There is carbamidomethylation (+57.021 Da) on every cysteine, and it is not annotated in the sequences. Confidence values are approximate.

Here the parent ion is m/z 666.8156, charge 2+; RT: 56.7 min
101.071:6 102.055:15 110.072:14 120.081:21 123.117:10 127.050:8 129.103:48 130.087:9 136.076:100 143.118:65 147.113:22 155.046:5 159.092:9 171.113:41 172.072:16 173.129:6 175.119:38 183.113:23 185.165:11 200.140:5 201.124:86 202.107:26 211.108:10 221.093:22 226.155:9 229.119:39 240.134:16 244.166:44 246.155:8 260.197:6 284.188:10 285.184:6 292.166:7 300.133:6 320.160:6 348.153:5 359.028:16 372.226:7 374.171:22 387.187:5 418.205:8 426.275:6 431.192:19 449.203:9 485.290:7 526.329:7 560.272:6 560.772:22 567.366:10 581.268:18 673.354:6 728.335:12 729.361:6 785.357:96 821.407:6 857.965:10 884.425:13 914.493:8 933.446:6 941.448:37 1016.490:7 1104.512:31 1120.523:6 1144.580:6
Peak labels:
* 175.119 = y1+
* 418.205 = y3+
* 581.268 = y4+
* 728.335 = y5+
* 785.357 = y6+
* 884.425 = y7+
* 941.448 = y8+
* 1104.512 = y9+
* 229.119 = b2+
* 449.203 = b4+
* 211.108 = b2-H2O+
* 374.171 = b3-H2O+
* 431.192 = b4-H2O+
* 102.055 = a1+
* 201.124 = a2+
* 221.093 = int. YG
* 320.160 = int. VYG
* 101.071 = imm. Q
* 120.081 = imm. F
* 136.076 = imm. Y
Proposed sequence: EVYGVGFYQDR
P(correct): 99%
Modified residues: none
Chemical formula: C61H85N15O19
Mass error: +1.5 ppm
Protein match: Probable bifunctional purine synthesis protein (Esi_0031_0020, D8LKS8)
Measured neutral mass: 1331.617 Da

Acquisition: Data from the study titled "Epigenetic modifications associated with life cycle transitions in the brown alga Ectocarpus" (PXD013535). The biological material was derived from Ectocarpus siliculosus. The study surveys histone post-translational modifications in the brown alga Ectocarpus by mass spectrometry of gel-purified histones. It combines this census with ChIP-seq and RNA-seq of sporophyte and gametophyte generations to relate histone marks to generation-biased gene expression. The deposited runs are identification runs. Enzyme: trypsin. Mass spectrometer: Q Exactive HF-X. Fragmentation method: HCD.